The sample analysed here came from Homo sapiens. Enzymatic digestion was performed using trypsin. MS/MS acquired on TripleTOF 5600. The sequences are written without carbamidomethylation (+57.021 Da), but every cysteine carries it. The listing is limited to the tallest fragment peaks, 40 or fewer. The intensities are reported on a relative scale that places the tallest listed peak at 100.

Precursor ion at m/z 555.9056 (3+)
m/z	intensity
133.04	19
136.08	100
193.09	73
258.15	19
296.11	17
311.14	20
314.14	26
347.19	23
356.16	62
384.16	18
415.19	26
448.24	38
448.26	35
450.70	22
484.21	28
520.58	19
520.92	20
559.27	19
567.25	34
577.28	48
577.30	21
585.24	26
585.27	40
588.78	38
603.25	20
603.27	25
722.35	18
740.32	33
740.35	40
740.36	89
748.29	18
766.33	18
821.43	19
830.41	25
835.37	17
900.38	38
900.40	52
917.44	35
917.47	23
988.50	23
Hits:
#1 TPDTSTYCYETAEK (confidence 0.99)
Modifications: only the fixed ones
Chemical formula: C70H104N16O29S
Mass error: +4.4 ppm
Intensity explained: 40%
Species: Homo sapiens
Measured neutral mass: 1664.695 Da
Order not shown by the fragments: T1-D3, S5-T6, A12-K14
Fragment matches:
mz,ion
347.19,y3+
448.24,y4+
577.28,y5+
740.35,y6+
900.38,y7+
450.70,y7++
314.14,b3+
415.19,b4+
603.27,b6+
766.33,b7+
258.15,y2-H2O+
559.27,y5-H2O+
722.35,y6-H2O+
484.21,b5-H2O+
585.24,b6-H2O+
136.08,imm(Y)